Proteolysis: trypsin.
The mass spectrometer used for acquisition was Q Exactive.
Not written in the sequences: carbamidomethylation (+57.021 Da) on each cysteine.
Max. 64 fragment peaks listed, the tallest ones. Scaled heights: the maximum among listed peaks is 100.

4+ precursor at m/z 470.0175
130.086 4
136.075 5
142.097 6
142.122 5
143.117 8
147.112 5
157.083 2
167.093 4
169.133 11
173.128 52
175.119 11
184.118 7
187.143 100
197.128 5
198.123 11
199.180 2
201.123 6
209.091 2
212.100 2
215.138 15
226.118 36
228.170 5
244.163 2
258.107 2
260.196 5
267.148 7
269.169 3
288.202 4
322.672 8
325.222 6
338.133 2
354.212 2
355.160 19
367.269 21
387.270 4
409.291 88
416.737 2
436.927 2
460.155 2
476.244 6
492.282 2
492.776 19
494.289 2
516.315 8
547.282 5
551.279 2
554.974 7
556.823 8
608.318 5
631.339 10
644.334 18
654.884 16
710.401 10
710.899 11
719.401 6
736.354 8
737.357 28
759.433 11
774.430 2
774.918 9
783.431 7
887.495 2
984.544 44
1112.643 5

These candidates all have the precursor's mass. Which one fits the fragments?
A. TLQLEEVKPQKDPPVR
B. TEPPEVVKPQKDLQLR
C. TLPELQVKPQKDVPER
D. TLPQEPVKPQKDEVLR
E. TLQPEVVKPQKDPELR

TLPQEPVKPQKDEVLR, labeled D. The matched b and y ions number 3 for A, 2 for B, 4 for C, 17 for D and 7 for E.

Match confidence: confident, 99%
Peak assignments: 175.12 -> y1, 187.14 -> a2, 197.13 -> b2-H2O, 198.12 -> int(PQ-CO), 215.14 -> b2, 226.12 -> int(PQ), 228.17 -> int(VK), 258.11 -> int(QE), 288.20 -> y2, 325.22 -> int(PVK), 354.21 -> int(KPQ), 355.16 -> int(PQE), 387.27 -> y3, 436.93 -> y11+++, 492.78 -> y8++, 516.32 -> y4, 551.28 -> b5-H2O, 554.97 -> y14+++, 556.82 -> y9++, 631.34 -> y5, 654.88 -> y11++, 710.40 -> y12-H2O++, 710.90 -> y12-H2O++ isotope, 719.40 -> y12++, 759.43 -> y6, 774.43 -> y13-H2O++, 774.92 -> y13-NH3++, 783.43 -> y13++, 887.50 -> y7, 984.54 -> y8, 1112.64 -> y9